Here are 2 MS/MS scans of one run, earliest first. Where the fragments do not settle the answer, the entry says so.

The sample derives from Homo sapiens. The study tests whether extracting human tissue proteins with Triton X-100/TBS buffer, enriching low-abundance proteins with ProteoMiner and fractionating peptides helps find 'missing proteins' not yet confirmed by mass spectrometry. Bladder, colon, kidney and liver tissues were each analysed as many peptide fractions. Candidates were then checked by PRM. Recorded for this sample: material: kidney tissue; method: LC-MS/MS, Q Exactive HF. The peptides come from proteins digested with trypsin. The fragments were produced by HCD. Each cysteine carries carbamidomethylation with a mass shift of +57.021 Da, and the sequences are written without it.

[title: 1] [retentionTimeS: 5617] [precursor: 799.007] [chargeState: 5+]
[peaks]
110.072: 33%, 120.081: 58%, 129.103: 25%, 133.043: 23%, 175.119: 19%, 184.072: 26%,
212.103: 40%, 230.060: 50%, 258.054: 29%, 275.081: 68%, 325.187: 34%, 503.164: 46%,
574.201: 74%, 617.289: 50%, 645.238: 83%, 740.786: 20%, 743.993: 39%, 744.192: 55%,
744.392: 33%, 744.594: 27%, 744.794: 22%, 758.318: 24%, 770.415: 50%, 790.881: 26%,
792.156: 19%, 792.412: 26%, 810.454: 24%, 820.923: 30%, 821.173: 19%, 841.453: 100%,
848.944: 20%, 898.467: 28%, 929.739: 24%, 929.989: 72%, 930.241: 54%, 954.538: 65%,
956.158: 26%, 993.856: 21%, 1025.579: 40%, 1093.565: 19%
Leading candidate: CNPNLLNGQLSSPLHFAAGGGHAEIVQILLNHPETDR at M+1
Estimated probability: 55%
Other contenders: anything else [45%]
Peak identities:
y1	175.119
y5	617.289
y27^3+	956.158
y28^3+	993.856
y31^3+	1093.565
y35^5+	743.993
b2	275.081
b2-NH3	258.054
a1	133.043
internal PNL	325.187
imm(H)	110.072
imm(F)	120.081
y35^5+ isotope	744.192
y35^5+ 2nd isotope	744.392
y35^5+ 3rd isotope	744.594

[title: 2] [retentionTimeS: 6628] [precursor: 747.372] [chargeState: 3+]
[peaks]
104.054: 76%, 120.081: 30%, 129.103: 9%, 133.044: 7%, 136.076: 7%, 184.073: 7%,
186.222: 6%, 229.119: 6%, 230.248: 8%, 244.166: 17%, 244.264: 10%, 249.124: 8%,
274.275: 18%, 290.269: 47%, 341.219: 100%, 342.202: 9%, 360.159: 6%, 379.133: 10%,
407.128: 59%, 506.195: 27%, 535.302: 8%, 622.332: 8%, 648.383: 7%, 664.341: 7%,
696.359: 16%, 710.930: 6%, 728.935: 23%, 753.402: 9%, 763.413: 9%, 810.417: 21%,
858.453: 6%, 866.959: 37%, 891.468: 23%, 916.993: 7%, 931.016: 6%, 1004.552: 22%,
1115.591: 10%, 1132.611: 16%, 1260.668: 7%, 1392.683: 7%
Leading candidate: FEMVLDLMQQLQDLGHPPK at M+1
Estimated probability: 90%
Other contenders: nothing close
PTMs: none | Formula: C100H159N25O29S2 | Calculated mass: 2238.1177 Da
Peak identities:
y2	244.166
y3	341.219
y5	535.302
y6	648.383
y7	763.413
y8	891.468
y9	1004.552
y10	1132.611
y11	1260.668
y12^2+	696.359
y14^2+	810.417
y15^2+	866.959
y1-H2O	129.103
y10-NH3	1115.591
y11-NH3^2+	622.332
y15-NH3^2+	858.453
a2	249.124
internal LD	229.119
internal LDL	342.202
internal EMV	360.159
imm(M)	104.054
imm(F)	120.081